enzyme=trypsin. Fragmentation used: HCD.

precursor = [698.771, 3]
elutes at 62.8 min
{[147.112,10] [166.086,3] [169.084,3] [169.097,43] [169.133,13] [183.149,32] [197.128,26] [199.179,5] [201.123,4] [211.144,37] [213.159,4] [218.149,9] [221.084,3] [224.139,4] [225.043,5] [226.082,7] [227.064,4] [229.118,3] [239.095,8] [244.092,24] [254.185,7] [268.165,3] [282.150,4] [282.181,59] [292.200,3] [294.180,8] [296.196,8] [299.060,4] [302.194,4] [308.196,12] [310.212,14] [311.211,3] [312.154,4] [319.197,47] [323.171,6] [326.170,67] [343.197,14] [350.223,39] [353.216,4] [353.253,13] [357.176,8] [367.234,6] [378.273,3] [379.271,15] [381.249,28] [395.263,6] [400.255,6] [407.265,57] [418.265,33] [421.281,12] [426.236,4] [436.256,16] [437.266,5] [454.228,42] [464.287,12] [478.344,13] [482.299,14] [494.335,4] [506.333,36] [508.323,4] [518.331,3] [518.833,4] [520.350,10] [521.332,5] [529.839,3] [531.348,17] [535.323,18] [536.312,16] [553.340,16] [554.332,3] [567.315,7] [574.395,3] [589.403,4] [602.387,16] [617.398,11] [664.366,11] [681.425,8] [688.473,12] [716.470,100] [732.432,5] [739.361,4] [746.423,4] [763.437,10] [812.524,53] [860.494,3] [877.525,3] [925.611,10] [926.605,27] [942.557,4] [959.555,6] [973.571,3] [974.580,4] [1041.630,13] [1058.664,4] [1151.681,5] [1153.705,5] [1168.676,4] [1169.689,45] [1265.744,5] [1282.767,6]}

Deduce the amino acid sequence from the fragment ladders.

Precursor record: m/z 698.771 | charge 3+ | neutral mass 2093.291 Da.

y series from the C-terminal end, starting value H2O + H+ (19.018):
y1 147.112: +128.094 = K
y2 218.149: +71.037 = A
y3 319.197: +101.048 = T
y4 418.265: +99.068 = V
y5 531.348: +113.083 = L/I
y6 602.387: +71.039 = A
y8 812.524: +210.137 = a mass that would fit L/I + P
y9 925.611: +113.087 = L/I
From the final y ion to the whole peptide (MH+): 1168.69 = an unread stretch

b-ion series, N-terminus onward, starting at 1.007 (a proton):
b2 197.128: +196.121 = a mass that would fit P + V
b3 310.212: +113.084 = L/I
b4 407.265: +97.053 = P
b5 506.333: +99.068 = V
b7 716.470: +210.137 = a mass that would fit L/I + P
b9 926.605: +210.135 = a mass that would fit L/I + P
b10 1041.630: +115.025 = D
b11 1169.689: +128.059 = Q
b12 1282.767: +113.078 = L/I

Combined: (196.121 Da)LPV(210.137 Da)(210.135 Da)DQL(210.137 Da)ALVTAK. These steps give only the mass of each gap. Leu and Ile weigh the same, so both are written L.

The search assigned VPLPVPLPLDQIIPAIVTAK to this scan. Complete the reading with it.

- VP: calculated 196.121, observed 196.121
- PL: calculated 210.137, observed 210.137
- PL: calculated 210.137, observed 210.135
- IP: calculated 210.137, observed 210.137
Calculated mass 2093.286 Da; observed 2093.291 Da.

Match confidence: near certain
Fragment annotation: 147.112 is y1, 169.097 is internal PA, 169.133 is a2, 183.149 is internal PL-CO, 197.128 is b2, 201.123 is y2-NH3, 211.144 is internal PL, 213.159 is internal IV, 218.149 is y2, 229.118 is internal LD, 244.092 is internal DQ, 282.181 is internal IPA, 292.200 is b3-H2O, 294.180 is internal PVP, 308.196 is internal PLP, 310.212 is b3, 319.197 is y3, 326.170 is internal PLD, 350.223 is y7^2, 357.176 is internal LDQ, 379.271 is a4, 381.249 is internal PAIV, 395.263 is internal IIPA, 400.255 is y4-H2O, 407.265 is b4, 418.265 is y4, 421.281 is internal PLPL, 454.228 is internal PLDQ, 482.299 is internal PAIVT, 506.333 is b5, 518.331 is y10-H2O^2, 518.833 is y10-H2O^2+i, 531.348 is y5, 567.315 is internal PLDQI, 602.387 is y6, 617.398 is internal PLPVPL, 664.366 is internal PLPLDQ, 681.425 is y7-H2O, 688.473 is a7, 716.470 is b7, 812.524 is y8, 925.611 is y9, 926.605 is b9, 1041.630 is b10, 1151.681 is b11-H2O, 1169.689 is b11, 1265.744 is b12-NH3, 1282.767 is b12